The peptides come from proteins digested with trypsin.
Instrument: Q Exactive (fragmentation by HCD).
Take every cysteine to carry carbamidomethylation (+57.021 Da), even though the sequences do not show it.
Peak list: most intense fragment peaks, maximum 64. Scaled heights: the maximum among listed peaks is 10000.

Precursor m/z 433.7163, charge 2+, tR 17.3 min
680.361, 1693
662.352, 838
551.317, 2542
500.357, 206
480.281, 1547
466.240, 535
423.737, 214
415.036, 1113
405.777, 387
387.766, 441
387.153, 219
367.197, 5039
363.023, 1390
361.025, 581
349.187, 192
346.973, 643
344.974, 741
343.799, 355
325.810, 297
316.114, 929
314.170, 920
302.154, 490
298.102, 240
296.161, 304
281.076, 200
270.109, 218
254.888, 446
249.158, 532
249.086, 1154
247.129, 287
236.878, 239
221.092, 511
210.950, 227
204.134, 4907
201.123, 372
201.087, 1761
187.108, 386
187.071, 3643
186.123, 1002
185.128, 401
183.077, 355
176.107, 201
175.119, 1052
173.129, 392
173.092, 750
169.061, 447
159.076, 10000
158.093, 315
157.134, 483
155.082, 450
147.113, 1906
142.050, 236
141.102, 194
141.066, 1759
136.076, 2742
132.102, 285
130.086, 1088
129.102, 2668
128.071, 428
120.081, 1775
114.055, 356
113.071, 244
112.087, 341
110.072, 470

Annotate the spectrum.
147.113: y1 +K
204.134: y2 +G
367.197: y3 +Y
480.281: y4 +L
551.317: y5 +A
680.361: y6 +E
187.071: b2 +DA
316.114: b3 +E
387.153: b4 +A
129.102: y1-H2O
130.086: y1-NH3
186.123: y2-H2O
187.108: y2-NH3
349.187: y3-H2O
662.352: y6-H2O
169.061: b2-H2O
298.102: b3-H2O
159.076: a2
157.134: internal AL-CO
173.092: internal AE-CO
183.077: internal AE-H2O
185.128: internal AL
201.087: internal AE
221.092: internal YG
296.161: internal EAL-H2O
314.170: internal EAL
136.076: immonium Y

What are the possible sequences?
DAEALYGK
Certainty: very high, 99%

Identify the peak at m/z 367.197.
m/z 367.197 is labelled y3, which refers to the last 3 residues (YGK), charge 1+.

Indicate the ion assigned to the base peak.
m/z 159.076 corresponds to a2, i.e. the first 2 residues (DA), charge 1+, minus CO.

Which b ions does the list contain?
b2, b3 and b4.